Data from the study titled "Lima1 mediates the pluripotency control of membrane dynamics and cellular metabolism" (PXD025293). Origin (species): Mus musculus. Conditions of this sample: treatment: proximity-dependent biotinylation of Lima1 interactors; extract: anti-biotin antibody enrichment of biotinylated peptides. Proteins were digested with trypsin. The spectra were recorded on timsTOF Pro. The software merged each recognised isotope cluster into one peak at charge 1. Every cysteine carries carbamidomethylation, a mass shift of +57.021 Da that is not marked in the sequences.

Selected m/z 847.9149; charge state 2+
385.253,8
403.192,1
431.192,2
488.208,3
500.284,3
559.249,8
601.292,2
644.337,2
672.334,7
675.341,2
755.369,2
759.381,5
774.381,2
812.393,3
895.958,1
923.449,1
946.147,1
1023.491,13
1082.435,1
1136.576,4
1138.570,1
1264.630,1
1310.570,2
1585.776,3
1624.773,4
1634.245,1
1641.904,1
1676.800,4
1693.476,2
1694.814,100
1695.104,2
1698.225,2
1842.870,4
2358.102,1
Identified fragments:
* 385.253 = y3 +PLR
* 500.284 = y4 +D
* 759.381 = y6 +CV
* 1023.491 = y8 +TY
* 1136.576 = y9 +I
* 1264.630 = y10 +Q
* 812.393 = y13²⁺ +PDF
* 431.192 = b4
* 559.249 = b5 +Q
* 672.334 = b6 +I
* 1310.570 = b11
* 755.369 = b7-H2O
* 644.337 = a6
* 1694.814 = parent
* 601.292 = int(PDFQI)
Candidate: APDFQITYCVDPLR
Chance of being right: 0.99
Modified residues: only the fixed ones; Formula: C76H115N19O23S; Calculated monoisotopic mass: 1693.8134 Da; Error: +1.1 ppm; Cleavages seen: 7 of 13; Taxon: Mus musculus; Peptide ends: one end was not made by the enzyme; Stretches of unproven order: P2-F4, T7-Y8, C9-V10, P12-R14